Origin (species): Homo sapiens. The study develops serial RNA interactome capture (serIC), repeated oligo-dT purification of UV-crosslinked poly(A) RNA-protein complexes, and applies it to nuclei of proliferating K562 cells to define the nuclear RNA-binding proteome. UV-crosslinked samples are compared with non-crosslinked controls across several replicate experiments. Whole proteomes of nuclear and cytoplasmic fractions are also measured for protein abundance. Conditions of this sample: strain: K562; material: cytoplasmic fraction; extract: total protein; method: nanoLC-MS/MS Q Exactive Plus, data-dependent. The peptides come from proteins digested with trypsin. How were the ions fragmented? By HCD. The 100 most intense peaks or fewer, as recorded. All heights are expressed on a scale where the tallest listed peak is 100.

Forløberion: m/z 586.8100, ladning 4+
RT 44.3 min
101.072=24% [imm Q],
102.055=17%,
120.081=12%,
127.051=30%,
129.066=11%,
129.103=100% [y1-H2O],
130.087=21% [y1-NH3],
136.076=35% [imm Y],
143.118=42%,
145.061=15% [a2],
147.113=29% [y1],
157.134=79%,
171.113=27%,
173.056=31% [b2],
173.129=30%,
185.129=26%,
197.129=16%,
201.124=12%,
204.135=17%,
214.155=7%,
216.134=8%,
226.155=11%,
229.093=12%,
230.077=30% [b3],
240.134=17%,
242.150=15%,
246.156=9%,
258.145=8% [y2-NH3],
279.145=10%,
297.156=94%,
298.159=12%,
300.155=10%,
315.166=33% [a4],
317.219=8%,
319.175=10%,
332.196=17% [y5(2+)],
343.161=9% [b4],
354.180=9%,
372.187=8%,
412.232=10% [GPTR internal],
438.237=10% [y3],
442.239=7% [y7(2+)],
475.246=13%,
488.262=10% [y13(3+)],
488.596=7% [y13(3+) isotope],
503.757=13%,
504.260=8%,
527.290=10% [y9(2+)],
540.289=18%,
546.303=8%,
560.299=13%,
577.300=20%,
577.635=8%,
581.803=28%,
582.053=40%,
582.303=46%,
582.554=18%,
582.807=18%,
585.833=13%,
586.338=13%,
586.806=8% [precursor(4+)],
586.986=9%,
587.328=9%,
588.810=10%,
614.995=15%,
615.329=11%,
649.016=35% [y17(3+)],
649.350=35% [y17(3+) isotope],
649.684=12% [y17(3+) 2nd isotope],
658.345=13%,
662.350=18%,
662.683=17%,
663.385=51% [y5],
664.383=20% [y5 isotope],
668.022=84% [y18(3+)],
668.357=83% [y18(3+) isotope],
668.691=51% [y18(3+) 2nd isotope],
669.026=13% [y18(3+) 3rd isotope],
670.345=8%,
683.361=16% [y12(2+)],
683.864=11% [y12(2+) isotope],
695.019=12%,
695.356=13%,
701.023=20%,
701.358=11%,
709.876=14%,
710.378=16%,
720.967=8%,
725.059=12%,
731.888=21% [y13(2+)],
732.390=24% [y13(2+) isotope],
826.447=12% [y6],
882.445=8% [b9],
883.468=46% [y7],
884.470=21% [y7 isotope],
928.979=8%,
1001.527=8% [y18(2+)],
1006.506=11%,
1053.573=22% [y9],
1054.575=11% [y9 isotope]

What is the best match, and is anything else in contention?
1) GDGIGPTRQPPSQGLGYPKYQK - 99%

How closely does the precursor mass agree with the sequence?
Theory gives m/z 586.8066; the error is then +5.9 ppm.